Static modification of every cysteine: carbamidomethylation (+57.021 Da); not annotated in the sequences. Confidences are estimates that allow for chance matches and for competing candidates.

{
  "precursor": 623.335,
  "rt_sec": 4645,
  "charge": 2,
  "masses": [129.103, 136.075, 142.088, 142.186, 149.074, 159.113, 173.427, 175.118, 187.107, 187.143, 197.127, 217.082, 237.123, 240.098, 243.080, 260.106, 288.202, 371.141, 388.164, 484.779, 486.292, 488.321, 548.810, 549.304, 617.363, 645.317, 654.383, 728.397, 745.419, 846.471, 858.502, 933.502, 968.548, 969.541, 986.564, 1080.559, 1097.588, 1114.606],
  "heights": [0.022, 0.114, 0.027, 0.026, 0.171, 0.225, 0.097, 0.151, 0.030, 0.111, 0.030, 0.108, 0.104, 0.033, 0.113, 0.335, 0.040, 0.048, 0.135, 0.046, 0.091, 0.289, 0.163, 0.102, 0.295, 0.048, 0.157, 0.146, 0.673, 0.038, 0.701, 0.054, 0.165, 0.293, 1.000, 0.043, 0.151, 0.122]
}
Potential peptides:
- MQQLQESLLR (firm, 99%)
Modifications: none | Theoretical neutral mass: 1244.6547 Da | Cleavages seen: 8 of 9 | Protein match: Sestrin-2 (SESN2, P58004) | Protein positions: 265-274 | Observed mass: 1244.655 Da | Residues the ladder does not order: S7-L8
Annotated peaks:
  175.118 y1
  288.202 y2
  488.321 y4
  617.363 y5
  745.419 y6
  858.502 y7
  986.564 y8
  1114.606 y9
  260.106 b2
  388.164 b3
  728.397 y6-NH3
  968.548 y8-H2O
  969.541 y8-NH3
  484.779 y8-H2O^2
  1097.588 y9-NH3
  548.810 y9-H2O^2
  549.304 y9-NH3^2
  243.080 b2-NH3
  371.141 b3-NH3
  217.082 int(ES)

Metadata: The sample was taken from Homo sapiens. Sample details: strain: HepG2; material: cell lysate; extract: anti-Flag pull-down; time: 24 h after adenovirus. The sample was digested using trypsin. MS instrument: Orbitrap Fusion | fragmentation: HCD.